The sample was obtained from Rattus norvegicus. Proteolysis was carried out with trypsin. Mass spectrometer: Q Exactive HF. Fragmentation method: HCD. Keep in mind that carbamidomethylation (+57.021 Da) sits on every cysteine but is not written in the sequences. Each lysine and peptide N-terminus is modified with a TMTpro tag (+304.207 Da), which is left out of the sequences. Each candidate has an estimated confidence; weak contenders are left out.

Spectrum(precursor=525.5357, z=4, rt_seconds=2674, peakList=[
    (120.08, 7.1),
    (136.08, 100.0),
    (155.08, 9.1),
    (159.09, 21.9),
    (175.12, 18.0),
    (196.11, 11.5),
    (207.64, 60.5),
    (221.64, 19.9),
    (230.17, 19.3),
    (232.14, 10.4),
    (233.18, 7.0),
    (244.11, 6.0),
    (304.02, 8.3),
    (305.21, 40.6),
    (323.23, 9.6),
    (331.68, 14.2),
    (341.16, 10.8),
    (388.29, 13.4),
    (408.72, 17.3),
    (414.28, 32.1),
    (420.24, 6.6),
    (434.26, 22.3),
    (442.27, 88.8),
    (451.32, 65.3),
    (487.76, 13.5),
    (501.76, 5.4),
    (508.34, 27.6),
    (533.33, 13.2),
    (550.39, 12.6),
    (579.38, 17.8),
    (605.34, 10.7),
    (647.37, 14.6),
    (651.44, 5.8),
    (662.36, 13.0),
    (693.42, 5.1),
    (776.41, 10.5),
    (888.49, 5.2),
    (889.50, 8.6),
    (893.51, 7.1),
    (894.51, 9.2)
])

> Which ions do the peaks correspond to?
- 136.08: imm. Y
- 155.08: int. GP
- 159.09: imm. W
- 221.64: b1++
- 244.11: int. GW
- 305.21: cleaved tag
- 331.68: b3++
- 341.16: int. PGW
- 408.72: b5++
- 414.28: a1
- 442.27: b1
- 451.32: y1
- 501.76: b6++
- 508.34: y2
- 579.38: y3
- 605.34: b2
- 662.36: b3
- 693.42: y4

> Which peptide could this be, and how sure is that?
HYGPGWVSM[Oxidation]ANAGK - 90%

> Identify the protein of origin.
Peptidyl-prolyl cis-trans isomerase B (Ppib, P24368), residues 132 to 145.

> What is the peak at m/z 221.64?
That's b1++ at m/z 221.64, in other words the first residue (H), charge 2+.

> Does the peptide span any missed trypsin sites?
None.

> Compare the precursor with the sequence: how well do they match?
theoretical_mz=525.5302; error=+10.5 ppm.